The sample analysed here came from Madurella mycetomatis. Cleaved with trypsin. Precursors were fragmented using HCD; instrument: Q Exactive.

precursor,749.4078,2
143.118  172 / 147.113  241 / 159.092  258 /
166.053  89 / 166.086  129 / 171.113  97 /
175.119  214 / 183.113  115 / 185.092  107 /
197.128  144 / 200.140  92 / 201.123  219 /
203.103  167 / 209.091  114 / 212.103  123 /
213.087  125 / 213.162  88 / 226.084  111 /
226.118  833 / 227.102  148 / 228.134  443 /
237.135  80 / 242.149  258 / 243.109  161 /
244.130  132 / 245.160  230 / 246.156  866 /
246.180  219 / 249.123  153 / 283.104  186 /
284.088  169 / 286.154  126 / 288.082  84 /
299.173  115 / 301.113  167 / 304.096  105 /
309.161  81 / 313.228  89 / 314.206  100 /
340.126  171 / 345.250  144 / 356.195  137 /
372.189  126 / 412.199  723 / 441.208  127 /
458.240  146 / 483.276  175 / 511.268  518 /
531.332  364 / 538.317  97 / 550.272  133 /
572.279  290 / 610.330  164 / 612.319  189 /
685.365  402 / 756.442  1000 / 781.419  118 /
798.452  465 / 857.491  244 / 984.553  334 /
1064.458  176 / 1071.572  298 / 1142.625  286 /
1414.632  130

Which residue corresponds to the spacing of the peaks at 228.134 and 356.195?
They sit 128.061 apart, and that matches glutamine (Q) (residue mass 128.059).

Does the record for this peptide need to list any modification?
Nope.

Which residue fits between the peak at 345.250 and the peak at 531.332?
The spacing comes out at 186.082. That corresponds to tryptophan (W), residue mass 186.079.

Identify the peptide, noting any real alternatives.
{"GGLQGDLTPQWVVK": 0.99}

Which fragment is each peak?
147.113 [y1], 246.180 [y2], 345.250 [y3], 531.332 [y4], 756.442 [y6], 857.491 [y7], 1142.625 [y10], 228.134 [b3], 356.195 [b4], 200.140 [a3], 299.173 [int. GLQ], 301.113 [int. QGD], 412.199 [int. PQW], 511.268 [int. PQWV], 159.092 [Imm-W]

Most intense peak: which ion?
Peak m/z 756.442 -> y6: the last 6 residues (PQWVVK), charge 1+.